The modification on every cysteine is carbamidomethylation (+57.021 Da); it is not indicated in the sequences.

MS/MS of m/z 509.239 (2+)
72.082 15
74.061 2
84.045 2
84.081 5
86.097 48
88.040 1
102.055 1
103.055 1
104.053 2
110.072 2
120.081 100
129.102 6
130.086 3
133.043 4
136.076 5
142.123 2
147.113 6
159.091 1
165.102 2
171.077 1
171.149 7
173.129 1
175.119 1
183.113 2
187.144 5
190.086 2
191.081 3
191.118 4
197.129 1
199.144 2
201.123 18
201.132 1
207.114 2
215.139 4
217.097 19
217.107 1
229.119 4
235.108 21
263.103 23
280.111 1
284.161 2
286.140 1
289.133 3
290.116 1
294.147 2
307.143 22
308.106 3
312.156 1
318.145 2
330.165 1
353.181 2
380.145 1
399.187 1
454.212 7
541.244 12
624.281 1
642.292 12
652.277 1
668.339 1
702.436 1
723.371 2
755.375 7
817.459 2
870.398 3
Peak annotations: 147.113 y1 +K; 307.143 y2 +C; 454.212 y3 +F; 541.244 y4 +S; 642.292 y5 +T; 755.375 y6 +L; 870.398 y7 +D; 263.103 b2 +FD; 129.102 y1-H2O; 130.086 y1-NH3; 289.133 y2-H2O; 290.116 y2-NH3; 624.281 y5-H2O; 235.108 a2; 187.144 internal-LT-CO; 197.129 internal-LT-H2O; 201.123 internal-DL-CO; 215.139 internal-LT; 229.119 internal-DL; 280.111 internal-FC-CO; 308.106 internal-FC; 312.156 internal-DLT-H2O; 330.165 internal-DLT; 74.061 imm. T; 84.081 imm. K-NH3; 86.097 imm. L/I; 88.040 imm. D; 120.081 imm. F; 133.043 imm. C(cam)
Sequences that fit:
#1 FDLTSFCK 0.99
Calculated monoisotopic mass: 1016.4637 Da
Share of listed intensity explained: 77%
Bond coverage: 7 of 7
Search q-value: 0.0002
Source protein: Lumican (A0A8C4ISM2)
Taxon: Dicentrarchus labrax

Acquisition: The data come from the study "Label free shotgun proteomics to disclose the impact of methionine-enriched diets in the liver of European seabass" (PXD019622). Sample organism: Dicentrarchus labrax. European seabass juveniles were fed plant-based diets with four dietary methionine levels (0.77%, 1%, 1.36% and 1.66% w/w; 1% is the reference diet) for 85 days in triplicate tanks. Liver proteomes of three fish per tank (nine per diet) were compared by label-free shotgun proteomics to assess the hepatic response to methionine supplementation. The sample: material: liver; time: 85 days of feeding. Proteins were cut into peptides with trypsin. Data acquired on Q Exactive.